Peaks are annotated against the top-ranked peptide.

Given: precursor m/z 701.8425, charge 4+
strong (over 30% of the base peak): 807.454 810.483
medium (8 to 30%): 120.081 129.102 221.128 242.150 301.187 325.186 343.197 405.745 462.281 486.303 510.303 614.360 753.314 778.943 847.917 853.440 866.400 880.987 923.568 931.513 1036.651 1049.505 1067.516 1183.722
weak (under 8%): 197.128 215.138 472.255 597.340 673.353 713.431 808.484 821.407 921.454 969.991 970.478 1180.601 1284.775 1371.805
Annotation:
753.314: y6
866.400: y7 +I
847.917: b15^2
969.991: b17^2 +PF
120.081: F immonium
Plausible peptides: {"KPIVEFSYKDDSLGDPFINDDYAR": "possible"}
Probably mixed in: AGITFGGQSTFILPVQGKPGK/3 at m/z 701.73, with b3 242.150, y3 301.187, b4 343.197, y5 486.303, y6 614.360, y7 713.431, y8 810.483, y9 923.568, y10 1036.651, b11 1067.516, b12 1180.601, y11 1183.722, y12 1284.775, y13 1371.805

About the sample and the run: The sample was prepared from Akkermansia muciniphila ATCC BAA-835. Sample conditions: strain: MucT (ATCC BAA-835); material: cells; medium: basal medium; treatment: vehicle control; time: 12 h. Peptides were produced with trypsin as the protease. Recorded with HCD fragmentation (instrument: Orbitrap Exploris 480).